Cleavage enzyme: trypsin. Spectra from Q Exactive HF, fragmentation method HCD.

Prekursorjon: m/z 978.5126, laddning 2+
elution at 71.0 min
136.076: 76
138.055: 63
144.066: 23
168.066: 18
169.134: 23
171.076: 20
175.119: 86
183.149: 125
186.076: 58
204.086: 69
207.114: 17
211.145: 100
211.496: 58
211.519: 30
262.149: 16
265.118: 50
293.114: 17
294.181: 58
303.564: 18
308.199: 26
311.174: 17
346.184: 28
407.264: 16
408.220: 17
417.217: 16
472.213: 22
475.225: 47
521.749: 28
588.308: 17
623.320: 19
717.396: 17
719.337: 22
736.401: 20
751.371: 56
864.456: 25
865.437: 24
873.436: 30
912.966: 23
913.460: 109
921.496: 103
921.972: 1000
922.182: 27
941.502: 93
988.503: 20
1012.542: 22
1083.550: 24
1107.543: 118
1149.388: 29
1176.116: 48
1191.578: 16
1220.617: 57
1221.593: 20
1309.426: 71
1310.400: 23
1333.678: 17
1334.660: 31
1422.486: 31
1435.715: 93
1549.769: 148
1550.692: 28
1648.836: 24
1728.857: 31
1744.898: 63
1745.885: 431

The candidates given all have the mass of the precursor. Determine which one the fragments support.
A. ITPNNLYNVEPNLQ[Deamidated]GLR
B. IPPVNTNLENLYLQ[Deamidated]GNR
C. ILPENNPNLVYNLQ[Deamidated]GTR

B; IPPVNTNLENLYLQ[Deamidated]GNR. Matches among the b and y ions: 2 for A, 19 for B and 3 for C.

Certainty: probable, 85%
Alternative assignments: IPPVNTNLENLYLQGN[Deamidated]R (unlikely, 15%)
Fragment matches for the leading candidate: immonium Y (136.08), y(1) (175.12), a(2) (183.15), b(2) (211.15), internal-PPV (294.18), b(3) (308.20), y(3) (346.18), b(4) (407.26), y(4) (475.23), y(5) (588.31), b(7) (736.40), y(6) (751.37), y(7) (864.46), y(15)^2 (873.44), y(16)-H2O^2 (912.97), y(16)-NH3^2 (913.46), y(16)^2 (921.97), y(9) (1107.54), y(10) (1220.62), y(11) (1334.66), y(12) (1435.72), y(13) (1549.77), y(14) (1648.84), y(15)-NH3 (1728.86), y(15) (1745.89)